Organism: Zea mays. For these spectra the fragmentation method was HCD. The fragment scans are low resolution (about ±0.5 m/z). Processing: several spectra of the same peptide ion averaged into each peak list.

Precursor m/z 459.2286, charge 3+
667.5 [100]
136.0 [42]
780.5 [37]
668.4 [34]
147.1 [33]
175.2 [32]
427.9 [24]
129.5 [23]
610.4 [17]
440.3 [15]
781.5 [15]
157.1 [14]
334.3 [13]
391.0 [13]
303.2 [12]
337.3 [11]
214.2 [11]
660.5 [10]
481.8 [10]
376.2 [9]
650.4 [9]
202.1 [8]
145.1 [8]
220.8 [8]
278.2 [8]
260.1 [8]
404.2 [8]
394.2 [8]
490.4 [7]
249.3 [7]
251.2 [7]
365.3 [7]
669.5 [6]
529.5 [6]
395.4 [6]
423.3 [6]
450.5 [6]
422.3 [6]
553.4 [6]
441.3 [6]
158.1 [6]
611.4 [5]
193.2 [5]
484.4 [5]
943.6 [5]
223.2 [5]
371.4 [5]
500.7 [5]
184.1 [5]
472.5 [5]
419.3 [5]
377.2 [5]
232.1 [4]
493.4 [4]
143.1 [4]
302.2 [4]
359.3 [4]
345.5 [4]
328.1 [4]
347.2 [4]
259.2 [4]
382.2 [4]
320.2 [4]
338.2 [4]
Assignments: 136.0 = Y immonium, 147.1 = a2, 157.1 = b2-H2O or y1-H2O, 175.2 = y1 or b2, 214.2 = b3-H2O, 220.8 = y3++, 232.1 = b3, 303.2 = y2, 334.3 = y6++ or y9+++, 376.2 = b5, 391.0 = y7++, 422.3 = y3-H2O, 423.3 = y3-NH3, 440.3 = y3, 441.3 = y3 iso1, 472.5 = y8++, 529.5 = y10++, 553.4 = y4, 610.4 = y5, 611.4 = y5 iso1, 650.4 = y6-NH3, 667.5 = y6, 668.4 = y6 iso1, 780.5 = y7, 781.5 = y7 iso1, 943.6 = y8
Interpretation: SSGSGGYIGGLHQR (99%)
Molecular formula: C57H90N20O20
Share of listed intensity explained: 64%
Backbone bonds with an ion: 10 of 13